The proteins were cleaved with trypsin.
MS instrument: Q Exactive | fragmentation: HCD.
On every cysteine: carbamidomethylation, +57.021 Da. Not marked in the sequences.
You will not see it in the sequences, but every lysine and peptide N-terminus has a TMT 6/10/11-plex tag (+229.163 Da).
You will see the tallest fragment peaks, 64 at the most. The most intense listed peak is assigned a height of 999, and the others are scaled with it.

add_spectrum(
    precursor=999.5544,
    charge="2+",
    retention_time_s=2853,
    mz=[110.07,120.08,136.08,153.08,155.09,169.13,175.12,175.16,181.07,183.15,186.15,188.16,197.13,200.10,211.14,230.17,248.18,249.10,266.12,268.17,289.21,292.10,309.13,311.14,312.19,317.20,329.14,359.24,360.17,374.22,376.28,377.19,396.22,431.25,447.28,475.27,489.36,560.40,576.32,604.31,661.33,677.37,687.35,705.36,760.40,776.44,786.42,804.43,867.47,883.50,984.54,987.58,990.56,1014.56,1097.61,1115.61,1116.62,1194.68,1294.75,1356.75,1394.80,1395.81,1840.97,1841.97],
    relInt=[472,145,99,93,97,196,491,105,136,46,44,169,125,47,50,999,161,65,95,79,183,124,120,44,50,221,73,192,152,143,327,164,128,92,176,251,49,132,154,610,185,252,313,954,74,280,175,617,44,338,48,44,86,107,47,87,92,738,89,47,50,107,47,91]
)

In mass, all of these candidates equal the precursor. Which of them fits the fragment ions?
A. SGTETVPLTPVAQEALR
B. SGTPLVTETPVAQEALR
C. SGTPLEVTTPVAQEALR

A
Totals of matched b and y ions: 14 for A, 9 for B and 9 for C.

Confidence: confident, 99%
Peak annotations: int(VP-CO) (169.13), y1 (175.12), int(PL-CO) (183.15), int(VP) (197.13), int(AQ) (200.10), int(PL) (211.14), tag ion (230.17), int(PVA) (268.17), a1 (289.21), int(AQE-H2O) (311.14), int(PLT) (312.19), b1 (317.20), int(AQE) (329.14), y3 (359.24), b2 (374.22), int(PVAQ) (396.22), a3 (447.28), b3 (475.27), a4 (576.32), b4 (604.31), a5 (677.37), b5-H2O (687.35), b5 (705.36), a6 (776.44), b6-H2O (786.42), b6 (804.43), y8 (883.50), y9 (984.54), parent-H2O++ (990.56), b8 (1014.56), b9 (1115.61), b9 iso1 (1116.62), y11 (1194.68), y13 (1394.80)